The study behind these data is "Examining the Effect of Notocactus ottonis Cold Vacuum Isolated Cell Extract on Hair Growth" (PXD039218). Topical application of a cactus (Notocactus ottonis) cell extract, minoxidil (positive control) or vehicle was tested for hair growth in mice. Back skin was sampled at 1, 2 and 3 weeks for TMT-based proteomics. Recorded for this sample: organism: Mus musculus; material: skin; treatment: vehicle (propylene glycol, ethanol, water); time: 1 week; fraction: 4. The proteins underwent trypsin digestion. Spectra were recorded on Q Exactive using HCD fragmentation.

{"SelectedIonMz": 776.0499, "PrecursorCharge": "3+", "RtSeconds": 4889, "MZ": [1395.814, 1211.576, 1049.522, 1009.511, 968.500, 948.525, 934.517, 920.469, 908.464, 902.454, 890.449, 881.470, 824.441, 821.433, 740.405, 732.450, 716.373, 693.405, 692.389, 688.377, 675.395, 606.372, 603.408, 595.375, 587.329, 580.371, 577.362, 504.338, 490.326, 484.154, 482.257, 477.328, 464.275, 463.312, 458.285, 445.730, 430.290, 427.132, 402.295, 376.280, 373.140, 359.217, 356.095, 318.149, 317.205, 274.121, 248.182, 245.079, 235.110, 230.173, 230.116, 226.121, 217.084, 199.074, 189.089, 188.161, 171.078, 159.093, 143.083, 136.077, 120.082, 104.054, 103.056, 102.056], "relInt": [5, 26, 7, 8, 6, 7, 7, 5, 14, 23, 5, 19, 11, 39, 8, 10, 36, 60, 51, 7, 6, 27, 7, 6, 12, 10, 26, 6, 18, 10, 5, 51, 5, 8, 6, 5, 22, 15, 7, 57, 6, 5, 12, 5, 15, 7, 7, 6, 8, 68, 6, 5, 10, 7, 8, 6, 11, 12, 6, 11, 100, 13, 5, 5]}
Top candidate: (+229.16)-SLFN(+0.98)ESTSDFSGMSETK(+229.16) (prob. 99%)
Mods: a TMT 6/10/11-plex tag on the N-terminus, deamidation on N4 and a TMT 6/10/11-plex tag on K17; Chemical formula: C94[13C]8H158N20[15N]2O37S; Backbone bonds with an ion: 15 of 16; Source protein: Serpin B5 (Serpinb5, P70124); Position in protein: 295-311; Measured neutral mass: 2325.128 Da; Residues whose order the peaks leave open: S8-D9
Fragment ions:
102.056	E immonium
104.054	M immonium
120.082	F immonium
171.078	internal ST-H2O
189.089	internal ST
199.074	internal ES-H2O
217.084	internal ES
230.173	cleaved tag
235.110	internal FS
245.079	internal N(+0.98)E
317.205	b1
376.280	y1
402.295	a2
430.290	b2
477.328	y2
577.362	b3
606.372	y3
675.395	y4-H2O
692.389	b4
693.405	y4
821.433	b5
824.441	y5
881.470	y6
890.449	b6-H2O
908.464	b6
968.500	y7
1009.511	b7
1211.576	b9